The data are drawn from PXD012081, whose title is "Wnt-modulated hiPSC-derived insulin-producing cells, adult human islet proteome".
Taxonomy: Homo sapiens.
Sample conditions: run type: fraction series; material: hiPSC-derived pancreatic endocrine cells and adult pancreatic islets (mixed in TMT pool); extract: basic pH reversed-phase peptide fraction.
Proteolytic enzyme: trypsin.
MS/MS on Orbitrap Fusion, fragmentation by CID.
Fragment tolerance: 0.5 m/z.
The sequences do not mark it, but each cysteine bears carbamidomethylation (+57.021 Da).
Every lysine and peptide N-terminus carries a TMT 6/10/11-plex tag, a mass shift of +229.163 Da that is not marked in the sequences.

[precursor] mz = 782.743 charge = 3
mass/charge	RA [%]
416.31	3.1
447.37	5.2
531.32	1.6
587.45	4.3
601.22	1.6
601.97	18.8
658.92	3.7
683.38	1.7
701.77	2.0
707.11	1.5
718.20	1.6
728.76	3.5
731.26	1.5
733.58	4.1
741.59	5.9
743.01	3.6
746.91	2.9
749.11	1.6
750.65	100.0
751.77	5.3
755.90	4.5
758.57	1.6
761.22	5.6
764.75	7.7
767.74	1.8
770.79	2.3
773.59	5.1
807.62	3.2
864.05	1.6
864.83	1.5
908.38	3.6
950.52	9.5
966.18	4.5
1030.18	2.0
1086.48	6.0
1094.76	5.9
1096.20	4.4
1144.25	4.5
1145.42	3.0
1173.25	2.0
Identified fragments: 447.37 y2 +AK | 733.58 y5 +NGD | 966.18 y15²⁺ | 416.31 b2 +AD | 743.01 b11²⁺ | 807.62 b12²⁺ +E | 950.52 b15²⁺ +NGD | 601.97 b8²⁺ or y13³⁺
Candidates: {"ADAGKEGN[Deamidated]NPAENGDAK": "70%", "ADAGKEGNN[Deamidated]PAENGDAK": "15%", "something unlisted": "15%"}
Species: Homo sapiens; Neutral mass: 2345.207 Da